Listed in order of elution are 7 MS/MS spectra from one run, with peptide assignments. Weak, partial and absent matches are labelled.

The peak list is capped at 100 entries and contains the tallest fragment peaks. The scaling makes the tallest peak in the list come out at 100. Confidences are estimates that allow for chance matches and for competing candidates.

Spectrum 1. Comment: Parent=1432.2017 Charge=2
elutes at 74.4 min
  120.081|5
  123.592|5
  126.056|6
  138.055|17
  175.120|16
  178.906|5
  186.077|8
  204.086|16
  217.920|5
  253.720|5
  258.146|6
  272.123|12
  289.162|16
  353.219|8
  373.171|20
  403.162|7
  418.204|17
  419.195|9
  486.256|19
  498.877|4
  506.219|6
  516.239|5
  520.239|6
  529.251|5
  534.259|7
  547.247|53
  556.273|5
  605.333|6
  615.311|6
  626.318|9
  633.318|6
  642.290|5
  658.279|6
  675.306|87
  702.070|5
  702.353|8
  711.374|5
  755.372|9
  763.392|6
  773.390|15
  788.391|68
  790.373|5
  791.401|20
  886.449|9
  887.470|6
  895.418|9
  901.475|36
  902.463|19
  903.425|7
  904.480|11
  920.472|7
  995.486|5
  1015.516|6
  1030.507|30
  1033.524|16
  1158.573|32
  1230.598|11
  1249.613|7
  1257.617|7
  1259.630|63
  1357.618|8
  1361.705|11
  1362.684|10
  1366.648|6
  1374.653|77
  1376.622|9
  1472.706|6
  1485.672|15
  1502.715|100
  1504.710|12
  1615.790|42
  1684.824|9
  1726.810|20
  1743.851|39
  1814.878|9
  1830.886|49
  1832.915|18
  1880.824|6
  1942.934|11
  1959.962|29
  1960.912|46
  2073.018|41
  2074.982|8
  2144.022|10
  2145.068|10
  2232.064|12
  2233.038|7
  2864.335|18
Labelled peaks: 1502.715 [y(12)] | 675.306 [y(5)] | 1374.653 [y(11)] | 788.391 [y(6)] | 1259.630 [y(10)] | 547.247 [y(4)] | 1830.886 [y(15)] | 1615.790 [y(13)] | 2073.018 [y(17)] | 1743.851 [y(14)] | 901.475 [y(7)] | 1158.573 [y(9)] | 1030.507 [y(8)] | 791.401 [b(7)] | 373.171 [internal-TK(+27.99)D] | 1726.810 [y(14)-NH3] | 486.256 [b(4)] | 418.204 [y(3)] | 289.162 [y(2)] | 1033.524 [b(9)] | 175.120 [y(1)] | 773.390 [b(7)-H2O] | 1485.672 [y(12)-NH3] | 272.123 [internal-K(+27.99)D] | 904.480 [b(8)] | 1361.705 [b(12)] | 1230.598 [b(11)-H2O] | 2144.022 [y(18)] | 419.195 [internal-K(+27.99)DF] | 353.219 [b(3)-H2O] | 1357.618 [y(11)-NH3] | 702.353 [b(6)-H2O] | 615.311 [b(5)-H2O] | 1366.648 [y(23)-H2O²⁺] | 633.318 [b(5)] | 520.239 [internal-TK(+27.99)DF] | 1015.516 [b(9)-H2O] | 605.333 [a(5)] | 258.146 [internal-TK(+27.99)] | 658.279 [y(5)-NH3] | 120.081 [immonium F]
Best hit: LTK(+27.99)DFSALESQLQDTQELLQEENR
Chance of being right: 90%
Calculated mass: 2862.3883 Da
Protein's organism: Homo sapiens

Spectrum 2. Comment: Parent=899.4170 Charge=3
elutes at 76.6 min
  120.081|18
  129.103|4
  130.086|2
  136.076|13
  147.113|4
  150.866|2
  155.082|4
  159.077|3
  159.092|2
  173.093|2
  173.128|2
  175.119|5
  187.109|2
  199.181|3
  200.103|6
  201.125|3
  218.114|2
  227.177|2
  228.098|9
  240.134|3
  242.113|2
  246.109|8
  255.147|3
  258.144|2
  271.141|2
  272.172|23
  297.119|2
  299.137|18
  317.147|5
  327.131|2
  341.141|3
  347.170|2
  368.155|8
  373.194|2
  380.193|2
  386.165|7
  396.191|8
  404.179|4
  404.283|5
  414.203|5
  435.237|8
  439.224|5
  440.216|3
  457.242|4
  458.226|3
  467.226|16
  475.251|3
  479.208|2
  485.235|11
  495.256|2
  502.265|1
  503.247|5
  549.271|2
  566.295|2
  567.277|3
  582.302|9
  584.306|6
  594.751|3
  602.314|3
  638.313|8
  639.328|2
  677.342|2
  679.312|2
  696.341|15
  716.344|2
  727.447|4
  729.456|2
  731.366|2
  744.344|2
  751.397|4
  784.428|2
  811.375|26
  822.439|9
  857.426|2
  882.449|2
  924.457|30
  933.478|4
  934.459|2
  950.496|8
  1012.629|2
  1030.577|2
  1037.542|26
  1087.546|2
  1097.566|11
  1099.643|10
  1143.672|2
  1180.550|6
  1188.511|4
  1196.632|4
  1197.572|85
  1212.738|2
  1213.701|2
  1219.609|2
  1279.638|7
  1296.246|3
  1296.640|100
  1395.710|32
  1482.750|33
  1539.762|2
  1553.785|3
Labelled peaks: 120.081 [immonium F] | 299.137 [a(2)] | 136.076 [immonium Y] | 1097.566 [y(9)] | 822.439 [y(7)] | 638.313 [y(5)] | 950.496 [y(8)] | 439.224 [y(3)] | 751.397 [y(6)] | 1188.511 [b(12)-H2O] | 129.103 [y(1)-H2O] | 933.478 [y(8)-NH3] | 147.113 [y(1)] | 1196.632 [y(10)] | 567.277 [y(4)] | 130.086 [y(1)-NH3] | 258.144 [y(2)-H2O] | 549.271 [y(4)-H2O] | 327.131 [b(2)]
Best hit: YYGGGYGSTQATFM(+15.99)VFQALAQYQ(+0.98)K
Chance of being right: 85%
Calculated mass: 2695.2265 Da

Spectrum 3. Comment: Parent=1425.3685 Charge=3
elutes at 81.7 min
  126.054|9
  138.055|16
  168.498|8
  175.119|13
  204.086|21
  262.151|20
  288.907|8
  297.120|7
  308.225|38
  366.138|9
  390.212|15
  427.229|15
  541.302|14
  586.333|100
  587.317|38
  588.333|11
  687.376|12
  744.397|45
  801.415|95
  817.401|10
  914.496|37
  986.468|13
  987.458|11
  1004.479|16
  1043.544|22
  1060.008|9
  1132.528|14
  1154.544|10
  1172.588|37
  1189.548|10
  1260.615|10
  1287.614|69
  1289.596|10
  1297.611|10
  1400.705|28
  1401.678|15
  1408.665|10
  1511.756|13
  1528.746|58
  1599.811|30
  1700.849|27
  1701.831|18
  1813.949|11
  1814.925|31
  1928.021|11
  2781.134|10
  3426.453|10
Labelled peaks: 586.333 [y(5)] | 801.415 [y(8)] | 1287.614 [y(12)] | 1528.746 [y(14)] | 744.397 [y(7)] | 1172.588 [y(11)] | 914.496 [y(9)] | 1599.811 [y(15)] | 1400.705 [y(13)] | 1700.849 [y(16)] | 1043.544 [y(10)] | 262.151 [y(2)] | 1004.479 [b(8)] | 390.212 [y(3)] | 427.229 [b(4)] | 1132.528 [b(9)] | 986.468 [b(8)-H2O] | 1511.756 [y(14)-NH3] | 175.119 [y(1)] | 687.376 [y(6)] | 1813.949 [y(17)] | 987.458 [b(8)-NH3] | 1189.548 [b(10)] | 1260.615 [b(11)] | 297.120 [b(3)-NH3]
Best hit: QGQIIYN(+0.98)WQGAQSTQDEVAASAILTAQLDEELGGTPVQSR
Chance of being right: 55%
Next best: QGQ(+0.98)IIYNWQGAQSTQDEVAASAILTAQLDEELGGTPVQSR (prob. 10%)
Positional isomers that this scan does not fully resolve.

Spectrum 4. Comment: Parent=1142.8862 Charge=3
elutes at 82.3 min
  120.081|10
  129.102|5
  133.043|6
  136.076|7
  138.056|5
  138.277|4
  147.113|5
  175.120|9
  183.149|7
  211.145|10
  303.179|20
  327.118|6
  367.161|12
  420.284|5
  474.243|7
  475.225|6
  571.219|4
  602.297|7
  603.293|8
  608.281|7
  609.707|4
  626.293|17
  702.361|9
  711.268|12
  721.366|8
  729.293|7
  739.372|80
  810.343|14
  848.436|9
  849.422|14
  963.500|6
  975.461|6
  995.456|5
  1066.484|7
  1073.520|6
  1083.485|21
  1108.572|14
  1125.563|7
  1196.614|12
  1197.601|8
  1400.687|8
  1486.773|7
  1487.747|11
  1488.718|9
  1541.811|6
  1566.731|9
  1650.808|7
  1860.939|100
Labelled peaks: 1860.939 [y(16)] | 739.372 [b(7)] | 1083.485 [b(10)] | 303.179 [y(2)] | 626.293 [b(6)] | 849.422 [y(7)] | 1196.614 [y(10)] | 1487.747 [y(13)] | 120.081 [immonium F] | 211.145 [internal-IP] | 702.361 [y(6)] | 175.120 [y(1)] | 1566.731 [b(15)] | 603.293 [y(5)] | 721.366 [b(7)-H2O] | 1400.687 [y(12)] | 183.149 [internal-IP-CO] | 1650.808 [y(14)] | 608.281 [b(6)-H2O] | 1066.484 [b(10)-NH3] | 136.076 [immonium Y] | 475.225 [y(4)] | 133.043 [immonium C(cam)] | 571.219 [internal-PSC(+57.02)PE]
Best hit: HSQTTAIPSC(+57.02)PEGTVPLYSGFSFLFVQGN(+0.98)QR
Chance of being right: 70%
Next best: HSQTTAIPSC(+57.02)PEGTVPLYSGFSFLFVQ(+0.98)GNQR (prob. 20%)
Positional isomers that this scan does not fully resolve.
Protein's organism: Homo sapiens

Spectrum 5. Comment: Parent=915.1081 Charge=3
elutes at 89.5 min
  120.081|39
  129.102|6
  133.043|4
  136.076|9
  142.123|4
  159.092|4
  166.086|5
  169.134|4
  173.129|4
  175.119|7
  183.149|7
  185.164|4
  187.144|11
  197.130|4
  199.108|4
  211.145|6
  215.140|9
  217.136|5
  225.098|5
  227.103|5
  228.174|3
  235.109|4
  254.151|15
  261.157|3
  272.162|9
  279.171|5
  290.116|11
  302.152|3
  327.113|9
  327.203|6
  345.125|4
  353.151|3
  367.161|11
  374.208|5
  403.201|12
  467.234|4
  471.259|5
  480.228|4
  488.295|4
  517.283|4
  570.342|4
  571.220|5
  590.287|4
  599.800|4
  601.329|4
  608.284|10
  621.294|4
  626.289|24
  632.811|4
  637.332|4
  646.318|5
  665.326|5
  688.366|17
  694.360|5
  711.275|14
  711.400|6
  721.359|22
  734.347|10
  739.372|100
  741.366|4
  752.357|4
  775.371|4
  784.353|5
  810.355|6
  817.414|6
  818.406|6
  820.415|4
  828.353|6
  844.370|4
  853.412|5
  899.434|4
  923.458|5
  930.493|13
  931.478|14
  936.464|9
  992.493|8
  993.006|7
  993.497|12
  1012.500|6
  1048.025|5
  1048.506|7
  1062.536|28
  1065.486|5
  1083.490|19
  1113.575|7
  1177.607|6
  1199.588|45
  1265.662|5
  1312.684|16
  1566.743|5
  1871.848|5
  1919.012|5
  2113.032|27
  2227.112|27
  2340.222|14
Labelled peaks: 739.372 [b(7)] | 120.081 [immonium F] | 1062.536 [y(9)-H2O] | 626.289 [b(6)] | 721.359 [b(7)-H2O] | 1083.490 [b(10)] | 608.284 [b(6)-H2O] | 136.076 [immonium Y] | 327.113 [internal-PSC(+57.02)-H2O] | 166.086 [y(1)] | 665.326 [internal-PLYSGF] | 279.171 [y(2)] | 225.098 [b(2)] | 571.220 [internal-PSC(+57.02)PE] | 1065.486 [b(10)-H2O] | 374.208 [internal-PLY] | 923.458 [b(9)] | 345.125 [internal-PSC(+57.02)] | 133.043 [immonium C(cam)]
Best hit: HSQTTAIPSC(+57.02)PEGTVPLYSGFSFLF
Chance of being right: 90%
Calculated mass: 2742.3000 Da
Protein's organism: Homo sapiens
Specificity: one end was not made by the enzyme

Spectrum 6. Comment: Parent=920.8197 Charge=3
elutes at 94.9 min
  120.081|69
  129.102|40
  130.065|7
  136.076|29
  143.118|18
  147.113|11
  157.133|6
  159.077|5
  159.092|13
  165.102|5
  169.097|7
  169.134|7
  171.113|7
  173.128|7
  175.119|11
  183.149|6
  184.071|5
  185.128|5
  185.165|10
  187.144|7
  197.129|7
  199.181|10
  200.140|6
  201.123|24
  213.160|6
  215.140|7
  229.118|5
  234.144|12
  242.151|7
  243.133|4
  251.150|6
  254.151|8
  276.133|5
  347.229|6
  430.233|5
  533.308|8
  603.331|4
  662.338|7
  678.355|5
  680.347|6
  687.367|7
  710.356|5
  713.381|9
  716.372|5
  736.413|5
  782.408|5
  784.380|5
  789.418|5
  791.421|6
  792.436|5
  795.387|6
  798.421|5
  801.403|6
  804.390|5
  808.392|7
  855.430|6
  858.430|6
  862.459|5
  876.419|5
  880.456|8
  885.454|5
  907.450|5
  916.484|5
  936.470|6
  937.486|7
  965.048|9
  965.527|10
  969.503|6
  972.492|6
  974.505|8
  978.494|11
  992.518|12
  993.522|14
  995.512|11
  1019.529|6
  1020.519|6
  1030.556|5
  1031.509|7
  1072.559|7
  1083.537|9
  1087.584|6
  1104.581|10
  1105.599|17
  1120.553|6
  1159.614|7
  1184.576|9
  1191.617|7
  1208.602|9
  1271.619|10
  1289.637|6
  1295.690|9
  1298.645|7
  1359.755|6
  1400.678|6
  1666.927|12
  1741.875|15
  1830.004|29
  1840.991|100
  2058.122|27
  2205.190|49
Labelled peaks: 120.081 [immonium F] | 129.102 [y(1)-H2O] | 136.076 [immonium Y] | 1105.599 [b(10)] | 993.522 [b(9) 13C] | 159.092 [immonium W] | 234.144 [y(2)] | 992.518 [b(9)] | 147.113 [y(1)] | 1271.619 [y(10)] | 1184.576 [y(9)] | 1083.537 [y(8)] | 974.505 [b(9)-H2O] | 533.308 [y(4)] | 1298.645 [b(23)-H2O²⁺] | 808.392 [y(6)] | 662.338 [y(5)-H2O] | 680.347 [y(5)] | 936.470 [y(7)] | 1019.529 [y(8)-CH4SO] | 1359.755 [b(13)-NH3] | 347.229 [y(3)] | 1087.584 [b(10)-H2O] | 678.355 [b(5)] | 736.413 [b(14)-H2O²⁺]
Best hit: K(+14.02)YSVWIGGSILASLSTFQQM(+15.99)WISK
Chance of being right: 85%
Calculated mass: 2759.4357 Da

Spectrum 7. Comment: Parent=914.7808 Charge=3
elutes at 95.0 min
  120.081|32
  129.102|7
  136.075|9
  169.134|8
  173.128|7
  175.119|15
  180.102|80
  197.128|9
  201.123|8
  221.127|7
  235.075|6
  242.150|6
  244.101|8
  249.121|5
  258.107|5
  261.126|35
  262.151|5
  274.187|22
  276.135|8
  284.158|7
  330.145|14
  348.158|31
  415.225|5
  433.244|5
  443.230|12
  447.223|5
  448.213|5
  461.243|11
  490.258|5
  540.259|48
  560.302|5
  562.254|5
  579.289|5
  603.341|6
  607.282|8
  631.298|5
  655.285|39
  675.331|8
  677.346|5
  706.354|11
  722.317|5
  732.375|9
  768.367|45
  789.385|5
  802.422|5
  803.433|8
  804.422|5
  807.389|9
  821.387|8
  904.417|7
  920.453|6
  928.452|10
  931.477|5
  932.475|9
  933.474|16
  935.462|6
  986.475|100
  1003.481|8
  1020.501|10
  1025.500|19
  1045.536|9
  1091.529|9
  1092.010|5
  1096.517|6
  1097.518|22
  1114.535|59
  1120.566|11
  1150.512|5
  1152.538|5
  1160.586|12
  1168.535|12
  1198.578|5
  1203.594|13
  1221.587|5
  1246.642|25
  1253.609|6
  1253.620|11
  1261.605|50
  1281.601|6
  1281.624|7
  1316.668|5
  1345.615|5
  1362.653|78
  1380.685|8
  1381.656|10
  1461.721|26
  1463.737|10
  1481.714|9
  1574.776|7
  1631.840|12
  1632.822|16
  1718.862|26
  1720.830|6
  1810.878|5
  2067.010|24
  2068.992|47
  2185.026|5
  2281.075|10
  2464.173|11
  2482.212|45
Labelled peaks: 986.475 [y(8)] | 1362.653 [y(11)] | 1114.535 [y(9)] | 1261.605 [y(10)] | 540.259 [y(4)] | 2482.212 [y(22)] | 768.367 [y(6)] | 655.285 [y(5)] | 261.126 [b(2)] | 120.081 [immonium F] | 348.158 [b(3)] | 1461.721 [y(12)] | 1718.862 [y(15)] | 1097.518 [y(9)-NH3] | 1025.500 [y(18)-H2O²⁺] | 175.119 [y(1)] | 330.145 [b(3)-H2O] | 1631.840 [y(14)] | 443.230 [b(4)-H2O] | 1168.535 [b(11)] | 2464.173 [b(22)-NH3] | 461.243 [b(4)] | 1253.620 [a(12)] | 928.452 [y(16)²⁺] | 1463.737 [b(14)-H2O] | 732.375 [b(14)-H2O²⁺] | 197.128 [b(2)-CH4SO] | 1481.714 [b(14)] | 607.282 [internal-PN(+0.98)HSGL] | 675.331 [b(6)] | 276.135 [internal-FQ] | 1380.685 [b(13)] | 201.123 [internal-SL] | 1281.624 [b(12)] | 1574.776 [y(13)] | 173.128 [internal-SL-CO] | 221.127 [internal-TF-CO] | 284.158 [b(3)-CH4SO] | 235.075 [internal-M(+15.99)S] | 1096.517 [y(9)-H2O] | 1150.512 [b(11)-H2O] | 1810.878 [b(17)-NH3] | 249.121 [internal-TF] | 2185.026 [b(20)-H2O] | 631.298 [y(10)²⁺] | 447.223 [internal-AFID] | 1092.010 [y(19)²⁺] | 560.302 [b(5)] | 262.151 [y(2)] | 1345.615 [y(11)-NH3]
Best hit: IM(+15.99)SLVDPN(+0.98)HSGLVTFQAFIDFMSR
Chance of being right: 90%
Calculated mass: 2741.3193 Da
Protein's organism: Homo sapiens

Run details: The sample was obtained from Homo sapiens. The study compares the glomerular proteome of two forms of C3 glomerulopathy, dense deposit disease and C3 glomerulonephritis, to explain why deposits appear dense only in dense deposit disease. Glomeruli were laser-microdissected from kidney biopsies of patient cases and controls and analysed by label-free LC-MS/MS. The sample: material: laser-microdissected glomeruli (FFPE kidney biopsy). The digest was prepared with trypsin.